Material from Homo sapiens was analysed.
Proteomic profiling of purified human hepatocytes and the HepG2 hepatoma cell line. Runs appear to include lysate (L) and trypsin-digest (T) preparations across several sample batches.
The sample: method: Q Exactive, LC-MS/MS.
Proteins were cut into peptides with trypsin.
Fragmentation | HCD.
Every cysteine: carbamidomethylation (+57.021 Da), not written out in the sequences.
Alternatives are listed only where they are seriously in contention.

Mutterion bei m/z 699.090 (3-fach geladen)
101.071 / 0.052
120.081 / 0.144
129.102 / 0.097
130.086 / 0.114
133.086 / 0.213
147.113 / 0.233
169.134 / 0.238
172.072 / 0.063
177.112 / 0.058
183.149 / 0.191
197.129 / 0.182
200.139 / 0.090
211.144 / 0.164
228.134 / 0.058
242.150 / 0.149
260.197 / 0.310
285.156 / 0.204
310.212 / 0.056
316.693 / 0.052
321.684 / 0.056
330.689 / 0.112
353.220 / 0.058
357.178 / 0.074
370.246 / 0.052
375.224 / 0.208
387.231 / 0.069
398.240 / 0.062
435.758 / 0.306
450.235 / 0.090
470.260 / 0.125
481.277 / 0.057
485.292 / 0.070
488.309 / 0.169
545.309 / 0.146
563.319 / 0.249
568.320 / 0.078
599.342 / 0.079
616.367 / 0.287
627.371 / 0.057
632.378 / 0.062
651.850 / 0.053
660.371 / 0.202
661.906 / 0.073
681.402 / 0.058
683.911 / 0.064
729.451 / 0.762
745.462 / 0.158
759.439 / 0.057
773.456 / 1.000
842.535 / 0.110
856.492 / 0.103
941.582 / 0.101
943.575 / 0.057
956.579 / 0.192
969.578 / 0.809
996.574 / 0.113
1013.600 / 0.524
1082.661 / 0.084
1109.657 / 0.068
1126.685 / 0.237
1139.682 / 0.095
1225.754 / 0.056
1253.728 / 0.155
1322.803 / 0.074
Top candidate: LPPGPTPLPVIGNILQIDIK, 0.80 or PLPGPTPLPVIGNILQIDIK, 0.20
The peaks leave doubt about the order of one residue pair.
Neutral mass: 2094.248 Da
Peak assignments for the leading candidate: immonium Q 101.07 | y1-H2O 129.10 | y1-NH3 130.09 | y1 147.11 | int PV-CO 169.13 | int GN 172.07 | a2 183.15 | int PV 197.13 | int NI-CO 200.14 | b2 211.14 | int NI 228.13 | int LQ 242.15 | y2 260.20 | int IGN 285.16 | int LPV 310.21 | int QID 357.18 | y3 375.22 | int IGNI 398.24 | int PPGPT 450.24 | int LQID 470.26 | int PVIGN 481.28 | y4 488.31 | b6-H2O 545.31 | b6 563.32 | y5-NH3 599.34 | y5 616.37 | a7 632.38 | b7 660.37 | y12 2+ 661.91 | y6 729.45 | a8 745.46 | b8 773.46 | y7 842.54 | a10 941.58 | y8 956.58 | b10 969.58 | y9-NH3 996.57 | y9 1013.60 | b11 1082.66 | y10-NH3 1109.66 | y10 1126.69 | b12 1139.68 | y11 1225.75 | b13 1253.73 | y12 1322.80